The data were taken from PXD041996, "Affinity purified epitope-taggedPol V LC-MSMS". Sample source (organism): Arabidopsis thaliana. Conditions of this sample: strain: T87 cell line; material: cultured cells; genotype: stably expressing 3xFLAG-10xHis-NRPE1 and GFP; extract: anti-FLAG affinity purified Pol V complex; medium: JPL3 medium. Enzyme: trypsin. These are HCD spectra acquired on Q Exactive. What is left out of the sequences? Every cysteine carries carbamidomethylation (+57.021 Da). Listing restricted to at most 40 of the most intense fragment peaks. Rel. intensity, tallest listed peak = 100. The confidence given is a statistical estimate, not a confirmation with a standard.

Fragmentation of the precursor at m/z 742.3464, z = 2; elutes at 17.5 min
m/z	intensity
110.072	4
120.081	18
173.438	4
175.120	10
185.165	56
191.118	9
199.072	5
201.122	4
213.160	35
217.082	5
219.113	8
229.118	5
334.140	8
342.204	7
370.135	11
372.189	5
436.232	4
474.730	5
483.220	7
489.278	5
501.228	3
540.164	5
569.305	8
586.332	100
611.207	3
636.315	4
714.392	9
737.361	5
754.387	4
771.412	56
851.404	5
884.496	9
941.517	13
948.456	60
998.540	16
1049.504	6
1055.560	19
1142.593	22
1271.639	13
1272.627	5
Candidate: FADTTPNTAENFR (firm, 99%)
Mods: none; Calculated monoisotopic mass: 1482.6739 Da; Mass error: +2.9 ppm; Intensity explained: 25%; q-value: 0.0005; Species: Arabidopsis thaliana; Order not shown by the fragments: F1-A2, A9-E10, N11-F12
Explained peaks: 120.081 = immonium F, 175.120 = y(1), 191.118 = a(2), 219.113 = b(2), 334.140 = b(3), 436.232 = y(3), 474.730 = y(8)^2, 636.315 = y(5), 737.361 = y(6), 851.404 = y(7), 948.456 = y(8), 1049.504 = y(9)